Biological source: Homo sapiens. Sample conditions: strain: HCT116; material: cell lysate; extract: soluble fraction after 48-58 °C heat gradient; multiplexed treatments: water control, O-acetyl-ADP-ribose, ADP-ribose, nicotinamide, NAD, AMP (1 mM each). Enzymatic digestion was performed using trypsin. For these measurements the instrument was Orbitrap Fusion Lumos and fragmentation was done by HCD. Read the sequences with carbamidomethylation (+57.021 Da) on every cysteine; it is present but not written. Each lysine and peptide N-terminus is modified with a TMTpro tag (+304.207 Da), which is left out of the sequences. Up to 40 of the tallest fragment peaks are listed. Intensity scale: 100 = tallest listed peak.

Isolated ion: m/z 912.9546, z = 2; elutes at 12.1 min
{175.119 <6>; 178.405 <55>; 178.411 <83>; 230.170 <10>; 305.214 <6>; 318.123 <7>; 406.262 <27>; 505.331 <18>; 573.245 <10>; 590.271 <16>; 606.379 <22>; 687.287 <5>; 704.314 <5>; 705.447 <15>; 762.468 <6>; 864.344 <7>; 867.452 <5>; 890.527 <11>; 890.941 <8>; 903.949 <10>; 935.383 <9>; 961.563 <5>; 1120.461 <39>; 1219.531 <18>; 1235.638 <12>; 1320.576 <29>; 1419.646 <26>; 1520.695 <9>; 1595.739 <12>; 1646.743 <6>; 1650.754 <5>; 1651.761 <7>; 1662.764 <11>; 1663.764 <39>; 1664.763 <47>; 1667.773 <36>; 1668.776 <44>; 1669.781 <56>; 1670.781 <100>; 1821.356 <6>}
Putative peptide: TVTVGQACNPSACR
Assignment confidence: confident, 99%
Next best: -
Modifications: only the fixed ones | Formula: C67[13C]7H126N22[15N]2O25S2 | Error: +0.2 ppm | Matched intensity: 36% | Backbone bonds with an ion: 10 of 13 | Protein match: Filamin-A (FLNA, P21333) | Protein positions: 471-484 | Precursor neutral mass: 1823.895 Da | Stretches of unproven order: P10-C13
Ions assigned: y1 (175.119), tag ion (305.214), y2-NH3 (318.123), b1 (406.262), b2 (505.331), y5-NH3 (573.245), y5 (590.271), b3 (606.379), y6-NH3 (687.287), y6 (704.314), b4 (705.447), b5 (762.468), y7 (864.344), b6 (890.527), precursor-H2O²⁺ (903.949), y8 (935.383), b7 (961.563), y10 (1120.461), y11 (1219.531), b9 (1235.638), y12 (1320.576), y13 (1419.646)